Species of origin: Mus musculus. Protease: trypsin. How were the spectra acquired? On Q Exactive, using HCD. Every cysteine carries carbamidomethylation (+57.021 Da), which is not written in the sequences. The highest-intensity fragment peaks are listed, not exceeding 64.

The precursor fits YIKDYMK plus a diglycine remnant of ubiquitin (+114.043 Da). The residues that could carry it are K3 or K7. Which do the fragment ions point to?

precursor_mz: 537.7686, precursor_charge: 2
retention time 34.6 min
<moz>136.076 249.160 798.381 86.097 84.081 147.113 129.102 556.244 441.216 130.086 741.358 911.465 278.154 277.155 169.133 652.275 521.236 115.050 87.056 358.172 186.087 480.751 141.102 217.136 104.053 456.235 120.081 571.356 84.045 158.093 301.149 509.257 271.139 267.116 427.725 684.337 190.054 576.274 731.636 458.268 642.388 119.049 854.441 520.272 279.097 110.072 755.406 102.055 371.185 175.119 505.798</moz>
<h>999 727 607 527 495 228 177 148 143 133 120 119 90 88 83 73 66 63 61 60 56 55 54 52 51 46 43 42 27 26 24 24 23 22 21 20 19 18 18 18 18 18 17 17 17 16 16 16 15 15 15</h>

Putting the modification on K3 matches y1 at 147.113, y3 at 441.216 and y4 at 556.244; putting it on K7 does not. The modification lies on K3, hence YIK[GG]DYMK.

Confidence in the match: 0.99
What each peak is:
84.081  imm. K-NH3
86.097  imm. L/I
104.053  imm. M
129.102  y1-H2O
130.086  y1-NH3
136.076  imm. Y
147.113  y1
249.160  a2
277.155  b2
278.154  y2
279.097  internal DY
358.172  internal K[GG]D
441.216  y3
456.235  y6²⁺
521.236  internal K[GG]DY
556.244  y4
652.275  internal K[GG]DYM
798.381  y5
911.465  y6